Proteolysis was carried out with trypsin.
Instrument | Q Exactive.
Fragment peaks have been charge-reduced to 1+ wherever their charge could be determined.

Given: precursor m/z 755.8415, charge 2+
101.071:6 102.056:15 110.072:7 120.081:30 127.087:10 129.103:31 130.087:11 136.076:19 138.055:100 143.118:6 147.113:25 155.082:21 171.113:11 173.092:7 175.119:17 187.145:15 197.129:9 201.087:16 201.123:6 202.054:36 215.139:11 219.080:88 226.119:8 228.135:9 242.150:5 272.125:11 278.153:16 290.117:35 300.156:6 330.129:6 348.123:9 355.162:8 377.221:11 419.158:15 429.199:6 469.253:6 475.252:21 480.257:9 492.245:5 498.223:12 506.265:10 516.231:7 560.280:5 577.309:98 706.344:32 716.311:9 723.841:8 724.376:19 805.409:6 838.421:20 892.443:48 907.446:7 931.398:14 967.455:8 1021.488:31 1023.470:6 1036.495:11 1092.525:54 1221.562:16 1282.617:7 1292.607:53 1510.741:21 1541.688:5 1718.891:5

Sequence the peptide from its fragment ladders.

Precursor (2+) at m/z 755.8415: neutral mass 1509.668 Da.

y ions, from the C-terminus, starting at water plus a proton (19.018):
y1 147.113: +128.095 = K
y2 278.153: +131.040 = M
y3 377.221: +99.068 = V
y4 506.265: +129.044 = E
y6 706.344: +200.079 = a gap (could be A + E, in either order)
y7 805.409: +99.065 = V
y8 892.443: +87.034 = S
y9 1021.488: +129.045 = E
y10 1092.525: +71.037 = A
y11 1221.562: +129.037 = E
y12 1292.607: +71.045 = A
Intact peptide (MH+) less the final y ion: 218.07 = a gap (could be A + M(+15.99), or M + S, in either order)

b series, read from the N-terminus, starting from a proton (1.007):
b2 219.080: +218.073 = a gap (could be A + M(+15.99), or M + S, in either order)
b3 290.117: +71.037 = A
b4 419.158: +129.041 = E

What the steps support is [218.073 Da]AEAESV[200.079 Da]EVMK; they leave the rest open.

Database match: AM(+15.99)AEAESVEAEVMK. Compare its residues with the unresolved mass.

Gap 218.073 -> AM(+15.99) (218.073)
Gap 200.079 -> EA (200.080)
Calculated mass 1509.669 Da; observed 1509.668 Da.

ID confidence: 99%
Assigned peaks: 219.080 (b(2)+), 1092.525 (y(10)+), 1292.607 (y(12)+), 892.443 (y(8)+), 290.117 (b(3)+), 706.344 (y(6)+), 1021.488 (y(9)+), 129.103 (y(1)-H2O+), 147.113 (y(1)+), 155.082 (b(2)-CH4SO+), 201.087 (AE internal), 278.153 (y(2)+), 1221.562 (y(11)+), 419.158 (b(4)+), 102.056 (immonium E), 130.087 (y(1)-NH3+), 377.221 (y(3)+), 272.125 (AEA internal), 506.265 (y(4)+), 348.123 (M(+15.99)AE internal), 226.119 (b(3)-CH4SO+), 723.841 (prec-CH4SO++), 355.162 (b(4)-CH4SO+), 173.092 (AE-CO internal), 300.156 (VEA internal), 805.409 (y(7)+), 330.129 (EAE internal), 429.199 (VEAE internal), 560.280 (y(5)-NH3+)